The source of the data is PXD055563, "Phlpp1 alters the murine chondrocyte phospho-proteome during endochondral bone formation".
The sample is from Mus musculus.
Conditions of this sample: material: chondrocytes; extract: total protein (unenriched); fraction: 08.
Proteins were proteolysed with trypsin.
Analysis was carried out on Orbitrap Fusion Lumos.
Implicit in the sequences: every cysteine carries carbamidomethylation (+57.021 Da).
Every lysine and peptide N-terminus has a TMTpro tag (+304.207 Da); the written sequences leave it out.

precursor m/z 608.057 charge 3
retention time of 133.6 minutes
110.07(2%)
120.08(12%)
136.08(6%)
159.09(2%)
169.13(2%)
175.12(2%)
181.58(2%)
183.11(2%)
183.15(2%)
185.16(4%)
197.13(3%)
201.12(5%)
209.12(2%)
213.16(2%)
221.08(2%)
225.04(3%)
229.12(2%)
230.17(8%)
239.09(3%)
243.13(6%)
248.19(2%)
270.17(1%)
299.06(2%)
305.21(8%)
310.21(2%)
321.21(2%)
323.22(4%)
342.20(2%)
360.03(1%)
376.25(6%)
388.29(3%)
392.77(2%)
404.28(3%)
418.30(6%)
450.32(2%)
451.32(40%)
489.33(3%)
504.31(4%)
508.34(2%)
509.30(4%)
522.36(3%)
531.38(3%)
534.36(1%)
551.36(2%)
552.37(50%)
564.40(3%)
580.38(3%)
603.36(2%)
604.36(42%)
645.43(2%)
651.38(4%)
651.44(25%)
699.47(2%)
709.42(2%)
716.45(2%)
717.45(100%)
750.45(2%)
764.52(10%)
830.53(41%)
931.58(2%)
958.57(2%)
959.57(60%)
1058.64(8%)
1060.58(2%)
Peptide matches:
1. ALDLIEVLVTK | 0.99
PTMs: only the fixed ones
Elemental formula: C72[13C]14H150N14[15N]4O23
Bond coverage: 10 of 10
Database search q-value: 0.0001
From protein: Myb-binding protein 1A (Mybbp1a, Q7TPV4)
Protein positions: 827-837
Peak identities: 183.11 -> internal VT-18 | 185.16 -> internal VL-28 | 201.12 -> internal VT | 213.16 -> internal VL | 229.12 -> internal LD | 243.13 -> internal IE | 305.21 -> cleaved tag | 342.20 -> internal LDL | 376.25 -> b1 | 451.32 -> y1 | 489.33 -> b2 | 534.36 -> y2-18 | 552.37 -> y2 | 604.36 -> b3 | 651.44 -> y3 | 717.45 -> b4 | 764.52 -> y4 | 830.53 -> b5 | 931.58 -> a6 | 959.57 -> b6 | 1058.64 -> b7